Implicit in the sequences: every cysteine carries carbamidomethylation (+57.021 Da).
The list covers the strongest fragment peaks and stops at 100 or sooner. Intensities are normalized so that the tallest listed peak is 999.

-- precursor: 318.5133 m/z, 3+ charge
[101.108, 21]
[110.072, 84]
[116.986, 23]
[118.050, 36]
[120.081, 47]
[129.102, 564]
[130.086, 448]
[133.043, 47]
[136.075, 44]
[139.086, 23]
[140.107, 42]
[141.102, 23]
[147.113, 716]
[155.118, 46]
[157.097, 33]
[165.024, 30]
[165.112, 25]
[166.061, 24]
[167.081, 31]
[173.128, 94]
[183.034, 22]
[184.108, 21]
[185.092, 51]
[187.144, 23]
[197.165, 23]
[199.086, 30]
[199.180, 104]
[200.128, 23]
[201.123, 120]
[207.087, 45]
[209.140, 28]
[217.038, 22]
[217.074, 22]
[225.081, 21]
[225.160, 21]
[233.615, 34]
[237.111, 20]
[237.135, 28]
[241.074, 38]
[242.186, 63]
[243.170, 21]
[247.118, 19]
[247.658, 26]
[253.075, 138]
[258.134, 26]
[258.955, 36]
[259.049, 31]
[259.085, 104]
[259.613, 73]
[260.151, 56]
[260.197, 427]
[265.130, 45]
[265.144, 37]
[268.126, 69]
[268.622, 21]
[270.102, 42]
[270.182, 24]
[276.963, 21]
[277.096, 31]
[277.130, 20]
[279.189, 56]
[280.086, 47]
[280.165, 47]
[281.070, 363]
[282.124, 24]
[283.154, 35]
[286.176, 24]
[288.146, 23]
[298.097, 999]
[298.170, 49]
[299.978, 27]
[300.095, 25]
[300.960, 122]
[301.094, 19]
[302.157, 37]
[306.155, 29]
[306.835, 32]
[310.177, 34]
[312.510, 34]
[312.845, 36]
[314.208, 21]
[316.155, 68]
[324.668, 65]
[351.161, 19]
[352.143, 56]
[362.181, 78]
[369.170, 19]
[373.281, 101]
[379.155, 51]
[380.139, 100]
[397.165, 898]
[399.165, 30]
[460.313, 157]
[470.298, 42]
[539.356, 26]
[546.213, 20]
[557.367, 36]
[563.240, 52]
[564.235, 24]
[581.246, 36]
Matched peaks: immonium K at 101.108, immonium H at 110.072, y1-H2O at 129.102, y1-NH3 at 130.086, a1 at 133.043, y1 at 147.113, internal-PS-CO at 157.097, internal-PS-H2O at 167.081, internal-SL-CO at 173.128, internal-PS at 185.092, y3²⁺ at 187.144, b3²⁺ at 199.086, internal-SL at 201.123, internal-HV-CO at 209.140, internal-HV at 237.135, y2-H2O at 242.186, y2-NH3 at 243.170, y2 at 260.197, a2 at 270.102, y5-H2O²⁺ at 270.182, y5²⁺ at 279.189, b2-H2O at 280.086, b5-H2O²⁺ at 282.124, b2 at 298.097, p-H2O³⁺ at 312.510, p-H2O³⁺ iso1 at 312.845, internal-SLL at 314.208, a3 at 369.170, y3 at 373.281, b3-H2O at 379.155, b3 at 397.165, y4 at 460.313, y5-H2O at 539.356, y5 at 557.367, b5-H2O at 563.240, b5 at 581.246
First choice: CHVPSLLK
Probability correct: 0.99
Modifications: only the fixed ones
Monoisotopic mass: 952.5164 Da
Backbone bonds with an ion: 6 of 7
Protein match: Complement component C7 (CO7, B5X0R1)
Protein positions: 629-636
Stretches of unproven order: C1-H2

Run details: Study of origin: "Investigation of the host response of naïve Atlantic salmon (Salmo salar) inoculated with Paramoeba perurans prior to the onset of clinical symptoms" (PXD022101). The sample comes from Salmo salar. Serum diluted in Tris/SDS buffer, reduced with DTT, FASP clean-up, iodoacetamide alkylation, trypsin digestion, C18 StageTip desalting; 60 min C18 nanoLC gradient, Q Exactive data-dependent top-12 HCD, label-free. Experimental condition: material: blood serum. Digestion protease: trypsin. Run on Q Exactive, fragmented with HCD.